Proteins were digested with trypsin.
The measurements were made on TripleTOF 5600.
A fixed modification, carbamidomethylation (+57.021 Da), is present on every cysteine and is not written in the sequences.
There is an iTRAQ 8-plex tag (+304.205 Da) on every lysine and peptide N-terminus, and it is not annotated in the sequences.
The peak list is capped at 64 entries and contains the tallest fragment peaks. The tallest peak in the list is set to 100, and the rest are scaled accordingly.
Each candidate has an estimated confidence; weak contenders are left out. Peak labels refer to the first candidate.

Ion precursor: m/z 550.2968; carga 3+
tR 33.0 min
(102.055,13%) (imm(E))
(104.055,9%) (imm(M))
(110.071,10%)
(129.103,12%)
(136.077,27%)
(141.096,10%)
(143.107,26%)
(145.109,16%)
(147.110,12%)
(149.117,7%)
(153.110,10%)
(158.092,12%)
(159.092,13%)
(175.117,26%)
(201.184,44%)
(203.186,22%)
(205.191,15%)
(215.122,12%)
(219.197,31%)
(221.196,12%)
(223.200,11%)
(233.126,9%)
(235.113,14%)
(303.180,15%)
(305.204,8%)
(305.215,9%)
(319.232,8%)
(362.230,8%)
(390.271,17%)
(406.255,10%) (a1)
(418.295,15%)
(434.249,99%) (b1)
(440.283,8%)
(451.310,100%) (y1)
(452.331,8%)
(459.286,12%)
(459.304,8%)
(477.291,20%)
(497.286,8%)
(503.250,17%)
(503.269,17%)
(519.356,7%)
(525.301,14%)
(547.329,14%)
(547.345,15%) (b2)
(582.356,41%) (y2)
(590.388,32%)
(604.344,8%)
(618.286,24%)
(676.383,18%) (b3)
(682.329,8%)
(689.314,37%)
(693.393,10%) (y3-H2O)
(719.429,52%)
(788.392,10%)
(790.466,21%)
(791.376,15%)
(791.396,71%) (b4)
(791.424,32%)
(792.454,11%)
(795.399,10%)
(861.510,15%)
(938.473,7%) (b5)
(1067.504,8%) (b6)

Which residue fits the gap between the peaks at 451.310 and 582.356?
With a residue mass of 131.040, methionine (M) matches the gap of 131.046.

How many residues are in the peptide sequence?
8 residues.

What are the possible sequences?
#1 ELEDFEMK [90%]

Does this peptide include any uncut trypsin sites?
No missed sites.

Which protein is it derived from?
ATP binding cassette subfamily F member 2 (ABCF2, A0ABI8A3N3), residues 136 to 143.

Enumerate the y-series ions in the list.
y1 and y2.

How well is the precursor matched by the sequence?
Theory gives m/z 550.2953; the error is then +2.8 ppm.